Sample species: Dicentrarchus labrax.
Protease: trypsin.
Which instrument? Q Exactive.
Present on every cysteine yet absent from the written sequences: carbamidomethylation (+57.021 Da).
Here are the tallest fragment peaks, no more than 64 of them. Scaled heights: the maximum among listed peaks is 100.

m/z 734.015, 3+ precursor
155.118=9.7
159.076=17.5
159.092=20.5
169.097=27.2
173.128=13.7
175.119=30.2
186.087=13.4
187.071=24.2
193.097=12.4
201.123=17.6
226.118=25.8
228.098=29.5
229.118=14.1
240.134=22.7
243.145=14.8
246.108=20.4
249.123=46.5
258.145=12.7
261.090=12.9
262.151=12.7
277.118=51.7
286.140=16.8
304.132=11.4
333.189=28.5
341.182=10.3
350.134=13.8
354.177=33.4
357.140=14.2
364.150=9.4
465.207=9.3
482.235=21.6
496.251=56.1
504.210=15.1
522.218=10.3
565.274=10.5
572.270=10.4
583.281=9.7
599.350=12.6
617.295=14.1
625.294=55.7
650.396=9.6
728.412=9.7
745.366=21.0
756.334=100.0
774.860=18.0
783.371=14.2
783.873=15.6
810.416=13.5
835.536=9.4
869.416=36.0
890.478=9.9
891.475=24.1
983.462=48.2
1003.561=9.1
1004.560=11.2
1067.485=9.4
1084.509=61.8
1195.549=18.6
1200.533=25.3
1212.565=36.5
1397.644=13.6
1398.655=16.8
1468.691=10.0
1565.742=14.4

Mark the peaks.
159.08,int SA
169.10,int PA
175.12,y1
186.09,int GQ
226.12,int PAG
228.10,int SSA-H2O
246.11,int SSA
249.12,a2
261.09,int ME
262.15,y2
277.12,b2
333.19,y3
354.18,int PAGQ
364.15,b3
482.24,int PAGQQ
496.25,y4
504.21,b5-H2O
522.22,b5
583.28,int PAGQQT
617.30,b6-H2O
625.29,y5
756.33,y6
774.86,y14-NH3++
783.37,y14++
783.87,y14++ iso1
869.42,y7
983.46,y8
1067.49,y9-NH3
1084.51,y9
1195.55,y10-NH3
1212.57,y10
1397.64,y12
1398.66,y12 iso1
1468.69,y13
1565.74,y14

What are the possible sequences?
FESSALPAGQQTNLMEYASR
P(correct): 0.99

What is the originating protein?
Heat shock protein 75 kDa, mitochondrial (trap1, A0A8P4GB56), residues 485 to 504.